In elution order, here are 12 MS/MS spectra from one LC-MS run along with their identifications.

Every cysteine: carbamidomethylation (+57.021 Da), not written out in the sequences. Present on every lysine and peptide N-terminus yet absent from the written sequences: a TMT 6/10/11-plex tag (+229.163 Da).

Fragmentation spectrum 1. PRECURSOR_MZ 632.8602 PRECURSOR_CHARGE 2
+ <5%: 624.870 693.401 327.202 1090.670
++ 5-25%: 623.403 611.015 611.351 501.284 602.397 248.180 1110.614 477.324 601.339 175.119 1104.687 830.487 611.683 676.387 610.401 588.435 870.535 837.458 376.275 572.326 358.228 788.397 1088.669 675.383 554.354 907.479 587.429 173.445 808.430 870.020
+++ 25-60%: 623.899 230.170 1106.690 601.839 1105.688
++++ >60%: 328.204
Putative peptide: QVDTDTK
Confidence: 90%
Mass error: -1.4 ppm
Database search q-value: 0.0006
Precursor neutral mass: 1263.706 Da
Matched peaks: 230.170 (tag ion) | 477.324 (y2) | 376.275 (y1) | 572.326 (b3) | 358.228 (b1) | 788.397 (b5) | 675.383 (y4-H2O) | 907.479 (y6) | 808.430 (y5) | 693.401 (y4)

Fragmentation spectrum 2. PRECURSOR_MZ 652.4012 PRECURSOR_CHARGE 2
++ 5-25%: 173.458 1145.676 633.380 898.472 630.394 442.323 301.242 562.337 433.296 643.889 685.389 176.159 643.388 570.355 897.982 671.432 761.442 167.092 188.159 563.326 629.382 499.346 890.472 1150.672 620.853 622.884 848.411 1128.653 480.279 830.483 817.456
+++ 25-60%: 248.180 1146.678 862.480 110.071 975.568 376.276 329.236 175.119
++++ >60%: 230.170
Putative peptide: VITQAGEK
Confidence: 99%
Mass error: -2.6 ppm
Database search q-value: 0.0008
Precursor neutral mass: 1302.788 Da
Matched peaks: 230.170 (tag ion) | 862.480 (y6) | 975.568 (y7) | 376.276 (y1) | 329.236 (b1) | 633.380 (y4) | 442.323 (b2) | 301.242 (a1) | 562.337 (y3) | 643.889 (p-NH3 2+) | 643.388 (p-H2O 2+) | 671.432 (b4) | 761.442 (y5)

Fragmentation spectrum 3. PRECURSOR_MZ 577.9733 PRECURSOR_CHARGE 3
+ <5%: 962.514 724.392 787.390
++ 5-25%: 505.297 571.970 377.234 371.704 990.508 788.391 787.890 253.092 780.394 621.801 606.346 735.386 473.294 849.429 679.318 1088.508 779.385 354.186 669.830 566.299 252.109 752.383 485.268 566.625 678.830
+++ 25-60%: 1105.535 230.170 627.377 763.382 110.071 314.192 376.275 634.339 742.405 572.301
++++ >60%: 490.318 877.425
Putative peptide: FQEENLDHNK
Confidence: 99%
Mass error: -0.7 ppm
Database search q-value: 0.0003
Precursor neutral mass: 1730.898 Da
Matched peaks: 490.318 (y2) | 877.425 (b5) | 1105.535 (b7) | 230.170 (tag ion) | 627.377 (y3) | 763.382 (b4) | 110.071 (Imm-H) | 314.192 (y3 2+) | 376.275 (y1) | 634.339 (b3) | 742.405 (y4) | 572.301 (p-NH3 3+) | 505.297 (b2) | 571.970 (p-H2O 3+) | 371.704 (y4 2+) | 990.508 (b6) | 253.092 (DH internal) | 621.801 (b8 2+) | 606.346 (a3) | 735.386 (a4) | 473.294 (y2-NH3) | 849.429 (a5) | 1088.508 (b7-NH3) | 252.109 (HN internal) | 485.268 (y6 2+) | 962.514 (a6) | 724.392 (y4-H2O)

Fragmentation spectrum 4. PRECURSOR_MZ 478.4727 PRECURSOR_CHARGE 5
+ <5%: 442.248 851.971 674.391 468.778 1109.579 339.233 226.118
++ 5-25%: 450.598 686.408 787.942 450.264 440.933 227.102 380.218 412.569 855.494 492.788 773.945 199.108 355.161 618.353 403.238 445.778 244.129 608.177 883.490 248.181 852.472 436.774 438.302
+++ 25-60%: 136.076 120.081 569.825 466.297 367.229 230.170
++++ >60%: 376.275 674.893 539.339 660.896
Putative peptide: HVPQHRPGPLPEQFYK
Confidence: 99%
Mass error: +0.1 ppm
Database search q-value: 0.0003
Precursor neutral mass: 2387.327 Da
Matched peaks: 376.275 (y1) | 674.893 (b10 2+) | 539.339 (y2) | 136.076 (Imm-Y) | 120.081 (Imm-F) | 569.825 (b8 2+) | 466.297 (b2) | 367.229 (b1) | 230.170 (tag ion) | 450.598 (b10 3+ isotope) | 686.408 (y3) | 787.942 (b12 2+) | 450.264 (b10 3+) | 227.102 (PE internal) | 380.218 (b8 3+) | 412.569 (b9 3+) | 492.788 (b6 2+) | 199.108 (PE-CO internal) | 355.161 (PEQ internal) | 618.353 (b9 2+) | 852.472 (b13 2+ isotope) | 438.302 (a2) | 851.971 (b13 2+) | 339.233 (a1) | 226.118 (PQ internal)

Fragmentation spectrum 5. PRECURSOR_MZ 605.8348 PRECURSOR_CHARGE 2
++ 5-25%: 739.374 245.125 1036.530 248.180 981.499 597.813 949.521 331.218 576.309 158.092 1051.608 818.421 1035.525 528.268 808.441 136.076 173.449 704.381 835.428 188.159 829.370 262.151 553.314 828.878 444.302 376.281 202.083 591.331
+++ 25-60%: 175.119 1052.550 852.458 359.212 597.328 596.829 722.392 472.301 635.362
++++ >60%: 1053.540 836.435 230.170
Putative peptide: EIYSNISR
Confidence: 99%
Mass error: -0.5 ppm
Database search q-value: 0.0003
Precursor neutral mass: 1209.655 Da
Matched peaks: 836.435 (b5) | 230.170 (tag ion) | 175.119 (y1) | 852.458 (y7) | 359.212 (b1) | 597.328 (p-NH3 2+) | 596.829 (p-H2O 2+) | 722.392 (b4) | 472.301 (b2) | 635.362 (b3) | 739.374 (y6) | 245.125 (y2-NH3) | 949.521 (b6) | 331.218 (a1) | 576.309 (y5) | 158.092 (y1-NH3) | 818.421 (b5-H2O) | 808.441 (a5) | 136.076 (Imm-Y) | 704.381 (b4-H2O) | 835.428 (y7-NH3) | 262.151 (y2) | 444.302 (a2) | 202.083 (SN internal)

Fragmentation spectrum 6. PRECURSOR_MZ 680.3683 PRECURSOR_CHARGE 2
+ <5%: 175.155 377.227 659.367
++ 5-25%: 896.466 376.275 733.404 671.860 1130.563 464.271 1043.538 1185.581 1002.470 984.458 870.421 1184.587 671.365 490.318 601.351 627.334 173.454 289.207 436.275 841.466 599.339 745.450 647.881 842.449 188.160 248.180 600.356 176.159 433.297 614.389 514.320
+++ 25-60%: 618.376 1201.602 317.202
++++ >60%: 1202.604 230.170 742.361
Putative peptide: SFYDQNK
Confidence: 99%
Mass error: -1.1 ppm
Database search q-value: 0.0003
Precursor neutral mass: 1358.722 Da
Matched peaks: 230.170 (tag ion) | 742.361 (b4) | 618.376 (y3) | 317.202 (b1) | 896.466 (y5) | 376.275 (y1) | 733.404 (y4) | 671.860 (p-NH3 2+) | 464.271 (b2) | 1043.538 (y6) | 984.458 (b6) | 870.421 (b5) | 671.365 (p-H2O 2+) | 490.318 (y2) | 601.351 (y3-NH3) | 627.334 (b3) | 289.207 (a1) | 436.275 (a2) | 599.339 (a3)

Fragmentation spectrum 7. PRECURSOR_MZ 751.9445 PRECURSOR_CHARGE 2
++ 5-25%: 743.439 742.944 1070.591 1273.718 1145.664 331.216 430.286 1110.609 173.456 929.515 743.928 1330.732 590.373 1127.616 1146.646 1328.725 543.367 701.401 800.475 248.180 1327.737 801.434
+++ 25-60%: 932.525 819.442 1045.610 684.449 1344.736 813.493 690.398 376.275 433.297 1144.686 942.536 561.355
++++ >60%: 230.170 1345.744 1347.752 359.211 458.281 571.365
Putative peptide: EVLLEEQGK
Confidence: 99%
Mass error: -0.9 ppm
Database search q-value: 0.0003
Precursor neutral mass: 1501.874 Da
Matched peaks: 230.170 (tag ion) | 359.211 (b1) | 458.281 (b2) | 571.365 (b3) | 932.525 (y6) | 819.442 (y5) | 1045.610 (y7) | 684.449 (b4) | 813.493 (b5) | 690.398 (y4) | 376.275 (y1) | 433.297 (y2) | 1144.686 (y8) | 942.536 (b6) | 561.355 (y3) | 743.439 (p-H2O 2+ isotope) | 742.944 (p-H2O 2+) | 1070.591 (b7) | 331.216 (a1) | 430.286 (a2) | 1127.616 (b8) | 543.367 (a3) | 801.434 (y5-H2O)

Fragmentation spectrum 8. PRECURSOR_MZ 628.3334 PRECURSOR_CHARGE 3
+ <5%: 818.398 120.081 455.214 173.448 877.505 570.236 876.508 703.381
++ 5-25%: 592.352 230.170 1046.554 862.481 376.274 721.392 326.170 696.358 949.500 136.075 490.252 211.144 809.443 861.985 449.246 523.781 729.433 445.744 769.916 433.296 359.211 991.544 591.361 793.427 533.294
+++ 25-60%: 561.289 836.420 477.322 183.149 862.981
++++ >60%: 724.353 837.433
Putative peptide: EMAYIPLDEDTK
Confidence: 99%
Mass error: -0.8 ppm
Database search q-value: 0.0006
Precursor neutral mass: 1881.978 Da
Matched peaks: 724.353 (b4) | 837.433 (b5) | 561.289 (b3) | 836.420 (y5) | 477.322 (y2) | 183.149 (IP-CO internal) | 592.352 (y3) | 230.170 (tag ion) | 1046.554 (y7) | 376.274 (y1) | 721.392 (y4) | 326.170 (PLD internal) | 696.358 (a4) | 949.500 (y6) | 136.075 (Imm-Y) | 490.252 (b2) | 211.144 (IP internal) | 809.443 (a5) | 523.781 (y7 2+) | 359.211 (b1) | 533.294 (a3) | 455.214 (PLDE internal) | 570.236 (PLDED internal) | 703.381 (y4-H2O)

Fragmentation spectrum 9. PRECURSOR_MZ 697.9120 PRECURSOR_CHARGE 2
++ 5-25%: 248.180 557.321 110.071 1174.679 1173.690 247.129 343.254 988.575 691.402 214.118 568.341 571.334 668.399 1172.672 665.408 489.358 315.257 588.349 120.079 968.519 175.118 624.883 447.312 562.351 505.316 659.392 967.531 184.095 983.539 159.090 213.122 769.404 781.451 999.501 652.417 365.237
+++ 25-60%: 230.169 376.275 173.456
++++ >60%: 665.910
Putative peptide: ITM(ox)IWEK
Confidence: 90%
Mass error: +3.5 ppm
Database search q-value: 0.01
Precursor neutral mass: 1393.809 Da
Matched peaks: 665.910 (p-CH4SO 2+) | 230.169 (tag ion) | 376.275 (y1) | 343.254 (b1) | 691.402 (y3) | 315.257 (a1) | 505.316 (y2) | 159.090 (Imm-W)

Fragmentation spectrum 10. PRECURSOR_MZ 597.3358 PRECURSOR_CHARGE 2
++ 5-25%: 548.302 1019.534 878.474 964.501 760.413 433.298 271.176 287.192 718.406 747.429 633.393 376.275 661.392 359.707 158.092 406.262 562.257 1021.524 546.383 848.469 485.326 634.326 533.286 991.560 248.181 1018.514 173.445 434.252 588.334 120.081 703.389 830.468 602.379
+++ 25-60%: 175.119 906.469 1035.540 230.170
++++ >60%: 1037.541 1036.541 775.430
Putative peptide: GFGGIGGMLR
Confidence: 99%
Mass error: -1.6 ppm
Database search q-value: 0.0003
Precursor neutral mass: 1192.657 Da
Matched peaks: 775.430 (b7) | 175.119 (y1) | 906.469 (b8) | 230.170 (tag ion) | 548.302 (b4) | 878.474 (a8) | 760.413 (y8) | 271.176 (y2-NH3) | 287.192 (b1) | 718.406 (b6) | 747.429 (a7) | 633.393 (a5) | 661.392 (b5) | 158.092 (y1-NH3) | 406.262 (a2) | 533.286 (y5) | 588.334 (p-H2O 2+) | 120.081 (Imm-F) | 703.389 (y7)

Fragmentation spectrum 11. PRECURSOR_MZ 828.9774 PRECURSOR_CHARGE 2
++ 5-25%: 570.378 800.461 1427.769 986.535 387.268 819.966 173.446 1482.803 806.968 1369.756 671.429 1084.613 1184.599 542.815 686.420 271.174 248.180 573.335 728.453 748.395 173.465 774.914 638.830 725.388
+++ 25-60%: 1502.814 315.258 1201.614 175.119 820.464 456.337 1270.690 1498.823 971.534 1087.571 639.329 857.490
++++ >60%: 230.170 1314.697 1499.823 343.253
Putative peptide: ILNTGENLGEVLR
Confidence: 99%
Mass error: -0.4 ppm
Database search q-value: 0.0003
Precursor neutral mass: 1655.940 Da
Matched peaks: 230.170 (tag ion) | 1314.697 (y12) | 343.253 (b1) | 315.258 (a1) | 1201.614 (y11) | 175.119 (y1) | 820.464 (p-NH3 2+) | 456.337 (b2) | 1270.690 (b10) | 971.534 (b7) | 1087.571 (y10) | 857.490 (b6) | 570.378 (b3) | 800.461 (y7) | 387.268 (y3) | 819.966 (p-H2O 2+) | 1369.756 (b11) | 671.429 (b4) | 1084.613 (b8) | 1184.599 (y11-NH3) | 686.420 (y6) | 271.174 (y2-NH3) | 573.335 (y5) | 728.453 (b5)

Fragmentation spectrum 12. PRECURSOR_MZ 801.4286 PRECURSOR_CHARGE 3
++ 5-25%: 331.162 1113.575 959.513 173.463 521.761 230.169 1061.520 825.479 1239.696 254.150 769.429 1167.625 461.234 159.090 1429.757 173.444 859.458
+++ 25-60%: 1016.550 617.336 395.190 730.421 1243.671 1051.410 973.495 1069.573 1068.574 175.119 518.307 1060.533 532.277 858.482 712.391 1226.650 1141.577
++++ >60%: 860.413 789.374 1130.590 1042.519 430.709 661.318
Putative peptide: ACAEQALSVLNGTQLGGQSIR
Confidence: 99%
Mass error: +2.2 ppm
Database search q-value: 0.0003
Precursor neutral mass: 2401.264 Da
Matched peaks: 860.413 (b6) | 789.374 (b5) | 1130.590 (y11) | 1042.519 (b8-H2O) | 661.318 (b4) | 1016.550 (y10) | 617.336 (y6) | 730.421 (y7) | 1243.671 (y12) | 973.495 (b7) | 175.119 (y1) | 1060.533 (b8) | 532.277 (b3) | 858.482 (y8) | 1226.650 (y12-NH3) | 1141.577 (b9-H2O) | 1113.575 (y11-NH3) | 959.513 (y9) | 230.169 (tag ion) | 461.234 (b2) | 1429.757 (y14)

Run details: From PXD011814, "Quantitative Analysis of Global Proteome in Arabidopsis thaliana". Organism: Arabidopsis thaliana. Sample conditions: material: seedling. Protein cleavage by trypsin. Which instrument and fragmentation? Q Exactive and HCD.